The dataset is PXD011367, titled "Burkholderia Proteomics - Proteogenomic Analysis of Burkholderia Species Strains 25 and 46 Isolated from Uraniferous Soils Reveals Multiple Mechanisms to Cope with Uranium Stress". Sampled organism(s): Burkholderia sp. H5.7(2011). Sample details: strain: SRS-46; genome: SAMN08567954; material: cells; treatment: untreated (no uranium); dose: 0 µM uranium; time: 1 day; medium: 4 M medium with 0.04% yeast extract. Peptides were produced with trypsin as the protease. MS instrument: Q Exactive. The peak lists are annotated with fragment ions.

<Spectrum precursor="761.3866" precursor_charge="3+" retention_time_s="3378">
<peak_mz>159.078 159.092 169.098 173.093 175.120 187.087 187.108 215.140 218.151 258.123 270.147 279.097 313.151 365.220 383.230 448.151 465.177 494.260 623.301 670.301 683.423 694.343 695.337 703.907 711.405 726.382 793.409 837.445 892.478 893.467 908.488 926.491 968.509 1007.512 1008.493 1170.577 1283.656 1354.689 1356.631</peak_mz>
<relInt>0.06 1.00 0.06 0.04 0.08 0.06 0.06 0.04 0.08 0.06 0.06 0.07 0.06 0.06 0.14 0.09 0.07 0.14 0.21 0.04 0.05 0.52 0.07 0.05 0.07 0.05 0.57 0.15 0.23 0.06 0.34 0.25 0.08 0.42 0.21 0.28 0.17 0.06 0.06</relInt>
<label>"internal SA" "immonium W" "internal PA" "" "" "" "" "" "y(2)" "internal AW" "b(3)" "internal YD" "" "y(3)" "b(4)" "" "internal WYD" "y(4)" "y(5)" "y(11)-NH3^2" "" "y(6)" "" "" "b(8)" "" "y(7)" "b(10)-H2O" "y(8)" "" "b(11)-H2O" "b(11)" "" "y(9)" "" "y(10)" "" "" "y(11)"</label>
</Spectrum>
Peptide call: TPAILSGAGSAWYDVVAEEFAK, probability 99%
PTMs: none
Mass error: +5.0 ppm
Share of listed intensity explained: 80%
Backbone bonds with an ion: 13 of 21
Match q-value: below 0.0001
Measured neutral mass: 2281.138 Da
Residues whose order the peaks leave open: T1-A3, L5-A8, G9-A11, A21-K22